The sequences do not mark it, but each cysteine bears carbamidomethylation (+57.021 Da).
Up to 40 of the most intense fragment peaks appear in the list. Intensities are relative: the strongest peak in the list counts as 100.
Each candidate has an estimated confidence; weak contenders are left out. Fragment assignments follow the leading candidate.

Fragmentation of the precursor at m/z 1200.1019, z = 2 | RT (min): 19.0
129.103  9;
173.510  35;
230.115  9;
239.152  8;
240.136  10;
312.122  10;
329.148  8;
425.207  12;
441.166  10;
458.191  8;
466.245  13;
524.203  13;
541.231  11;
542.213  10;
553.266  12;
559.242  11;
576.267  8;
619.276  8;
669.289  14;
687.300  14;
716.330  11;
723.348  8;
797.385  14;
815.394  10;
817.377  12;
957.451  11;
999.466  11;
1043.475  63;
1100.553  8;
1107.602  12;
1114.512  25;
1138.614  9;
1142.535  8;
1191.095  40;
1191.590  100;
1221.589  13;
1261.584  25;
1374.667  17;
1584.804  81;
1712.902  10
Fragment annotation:
425.207: y(3)
553.266: y(4)
716.330: y(5)
817.377: y(6)
1043.475: y(8)
1114.512: y(9)
1261.584: y(10)
1374.667: y(11)
1584.804: y(13)
1712.902: y(14)
1100.553: y(18)++
329.148: b(3)
458.191: b(4)
559.242: b(5)
687.300: b(6)
815.394: b(7)
1138.614: b(10)
129.103: y(1)-H2O
312.122: b(3)-NH3
441.166: b(4)-NH3
541.231: b(5)-H2O
542.213: b(5)-NH3
669.289: b(6)-H2O
797.385: b(7)-H2O
1191.095: prec-H2O++
1191.590: prec-NH3++
230.115: internal TQ
619.276: internal PETYQ
Peptide call: QAEETQKPIIFAPETYQYDK (almost certain)
Modifications: none
Formula: C109H163N25O36
Precursor error: +8.3 ppm
Explained intensity: 79%
Backbone bonds with an ion: 14 of 19
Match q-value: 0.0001
Protein: Pyridoxamine 5'-phosphate oxidase (PDX3, P38075)
Protein's organism: Saccharomyces cerevisiae
Measured neutral mass: 2398.189 Da
Order not shown by the fragments: Q1-A2, P8-I9, P13-E14, Y18-K20

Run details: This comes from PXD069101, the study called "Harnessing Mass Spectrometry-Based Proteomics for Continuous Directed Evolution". Sample from Saccharomyces cerevisiae. Freeze-dried yeast cells lysed in SDS buffer with heat and sonication, SP3 trypsin digestion; nanoflow C18 reversed-phase LC (26 min gradient) on Orbitrap Fusion, DDA, label-free (MaxQuant LFQ). Sample details: method: nano C18 LC, Orbitrap Fusion DDA, label-free. Protein cleavage by trypsin. Fragmentation type: HCD.